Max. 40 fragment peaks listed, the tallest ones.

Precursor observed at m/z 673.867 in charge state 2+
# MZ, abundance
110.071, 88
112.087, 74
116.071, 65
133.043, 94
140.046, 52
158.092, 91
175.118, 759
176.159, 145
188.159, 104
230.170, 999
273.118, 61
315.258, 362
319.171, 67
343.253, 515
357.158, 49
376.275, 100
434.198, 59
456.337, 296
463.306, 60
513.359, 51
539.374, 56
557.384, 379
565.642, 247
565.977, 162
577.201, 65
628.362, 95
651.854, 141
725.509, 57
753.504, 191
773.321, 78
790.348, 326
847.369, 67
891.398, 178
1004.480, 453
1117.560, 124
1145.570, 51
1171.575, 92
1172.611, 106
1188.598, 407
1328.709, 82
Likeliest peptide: (tmt)-ILTPVC(cam)GSDR, 0.99
Modified residues: a TMT 6/10/11-plex tag on the N-terminus and carbamidomethylation on C6; Elemental formula: C54[13C]4H100N15[15N]O18S; Calculated mass: 1345.7227 Da; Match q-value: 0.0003; Protein: Kazal-like domain-containing protein (NEMVEDRAFT_v1g82884, A7RI85); Protein positions: 11-20; Species: Nematostella vectensis; Neutral mass: 1345.719 Da; Residues the ladder does not order: P4-V5, G7-D9
Fragment assignments:
112.087 → imm R-NH3
133.043 → imm C(cam)
158.092 → y1-NH3
175.118 → y1
230.170 → intact tag
273.118 → y2-NH3
315.258 → a1
343.253 → b1
357.158 → int. PVC(cam)
434.198 → y4
456.337 → b2
539.374 → b3-H2O
557.384 → b3
577.201 → y5-NH3
725.509 → a5
753.504 → b5
773.321 → y7-NH3
790.348 → y7
891.398 → y8
1004.480 → y9
1172.611 → b9

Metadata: The sample was taken from Nematostella vectensis. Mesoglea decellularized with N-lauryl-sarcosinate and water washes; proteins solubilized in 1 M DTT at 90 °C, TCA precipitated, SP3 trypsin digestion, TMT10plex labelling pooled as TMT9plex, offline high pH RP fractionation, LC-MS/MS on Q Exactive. Experimental condition: material: decellularized mesoglea (extracellular matrix). The digest was prepared with trypsin. Instrument for these spectra: Q Exactive.